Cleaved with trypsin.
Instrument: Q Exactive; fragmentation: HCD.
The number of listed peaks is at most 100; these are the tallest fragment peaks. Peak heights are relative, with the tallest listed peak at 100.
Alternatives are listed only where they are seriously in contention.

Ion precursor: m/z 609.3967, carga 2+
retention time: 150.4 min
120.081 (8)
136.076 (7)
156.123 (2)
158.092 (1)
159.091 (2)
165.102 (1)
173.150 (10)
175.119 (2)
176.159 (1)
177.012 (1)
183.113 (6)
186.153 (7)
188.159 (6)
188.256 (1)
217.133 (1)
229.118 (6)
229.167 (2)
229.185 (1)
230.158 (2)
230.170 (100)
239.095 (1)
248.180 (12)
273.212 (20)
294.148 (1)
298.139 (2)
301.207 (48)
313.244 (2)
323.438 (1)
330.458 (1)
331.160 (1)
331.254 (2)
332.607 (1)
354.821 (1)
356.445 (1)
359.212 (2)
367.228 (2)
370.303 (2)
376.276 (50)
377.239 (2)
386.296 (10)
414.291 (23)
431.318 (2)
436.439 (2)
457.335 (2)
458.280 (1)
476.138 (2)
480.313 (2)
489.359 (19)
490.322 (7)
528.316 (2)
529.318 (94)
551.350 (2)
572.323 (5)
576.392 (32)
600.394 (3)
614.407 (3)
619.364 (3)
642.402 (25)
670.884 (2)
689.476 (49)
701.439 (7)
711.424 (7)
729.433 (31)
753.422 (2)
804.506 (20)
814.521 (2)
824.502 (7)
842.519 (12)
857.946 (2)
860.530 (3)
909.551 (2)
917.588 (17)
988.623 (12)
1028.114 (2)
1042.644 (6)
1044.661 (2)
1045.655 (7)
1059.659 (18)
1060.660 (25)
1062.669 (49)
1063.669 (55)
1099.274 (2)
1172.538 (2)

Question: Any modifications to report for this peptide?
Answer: Yes. The peptide carries the following: a TMT 6/10/11-plex tag on the N-terminus and a TMT 6/10/11-plex tag on K7.

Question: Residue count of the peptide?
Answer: Peptide length = 7 residues.

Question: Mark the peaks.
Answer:
y1: 376.276
y2: 489.359
y3: 576.392
y4: 689.476
y5: 804.506
y6: 917.588
b1: 301.207
b2: 414.291
b3: 529.318
b4: 642.402
b5: 729.433
b6: 842.519
b5-H2O: 711.424
b6-H2O: 824.502
a1: 273.212
a2: 386.296
a4: 614.407
a5: 701.439
a6: 814.521
precursor-H2O++: 600.394
internal-LD: 229.118
intact tag: 230.170

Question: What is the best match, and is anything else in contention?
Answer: [TMT6plex]-ALDLSLK[TMT6plex], probability 0.90 / [TMT6plex]-ALDISIK[TMT6plex], probability 0.10
I/L variants: identical fragment masses.

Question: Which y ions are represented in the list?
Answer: y1, y2, y3, y4, y5 and y6.

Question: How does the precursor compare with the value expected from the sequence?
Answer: Theoretical m/z 609.3971; mass error -0.7 ppm.